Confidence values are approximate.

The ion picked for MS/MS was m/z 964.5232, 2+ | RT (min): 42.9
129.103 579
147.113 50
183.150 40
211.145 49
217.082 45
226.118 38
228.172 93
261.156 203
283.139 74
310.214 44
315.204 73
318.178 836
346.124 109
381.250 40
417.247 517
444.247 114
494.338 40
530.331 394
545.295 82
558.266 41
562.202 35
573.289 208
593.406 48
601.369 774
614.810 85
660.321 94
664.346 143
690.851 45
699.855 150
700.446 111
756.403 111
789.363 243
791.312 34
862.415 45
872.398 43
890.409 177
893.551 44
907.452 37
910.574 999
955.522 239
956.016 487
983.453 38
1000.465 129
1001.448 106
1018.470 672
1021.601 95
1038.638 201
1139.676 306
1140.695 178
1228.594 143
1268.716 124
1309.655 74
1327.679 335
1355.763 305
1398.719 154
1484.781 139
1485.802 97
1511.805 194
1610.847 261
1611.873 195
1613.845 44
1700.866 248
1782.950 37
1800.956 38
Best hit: KVSEESETQPLVALVGNK (confidence 0.99)
Modified residues: none | Monoisotopic mass: 1927.0262 Da | Intensity explained: 93% | Protein match: Ras-related protein Rab-28 (RAB28, P51157) | Protein's organism: Homo sapiens | Neutral mass: 1927.032 Da
Peak identities: 129.103 is y1-H2O | 147.113 is y1 | 211.145 is b2-NH3 | 217.082 is internal SE | 226.118 is internal QP | 228.172 is b2 | 261.156 is y2 | 310.214 is internal PLV | 315.204 is b3 | 318.178 is y3 | 346.124 is internal SEE | 381.250 is internal PLVA | 417.247 is y4 | 444.247 is b4 | 494.338 is internal PLVAL | 530.331 is y5 | 545.295 is a5 | 558.266 is b10++ | 573.289 is b5 | 593.406 is internal PLVALV | 601.369 is y6 | 614.810 is b11++ | 660.321 is b6 | 664.346 is b12++ | 690.851 is b13-H2O++ | 699.855 is b13++ | 700.446 is y7 | 756.403 is b14++ | 789.363 is b7 | 862.415 is a8 | 872.398 is b8-H2O | 890.409 is b8 | 893.551 is y9-NH3 | 910.574 is y9 | 955.522 is p-H2O++ | 956.016 is p-NH3++ | 1000.465 is b9-H2O | 1001.448 is b9-NH3 | 1018.470 is b9 | 1021.601 is y10-NH3 | 1038.638 is y10 | 1139.676 is y11 | 1228.594 is b11 | 1268.716 is y12 | 1309.655 is b12-H2O | 1327.679 is b12 | 1355.763 is y13 | 1398.719 is b13 | 1484.781 is y14 | 1511.805 is b14 | 1610.847 is b15 | 1613.845 is y15 | 1700.866 is y16

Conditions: The origin of the sample is Homo sapiens. Protease used: trypsin. Frag. method: HCD.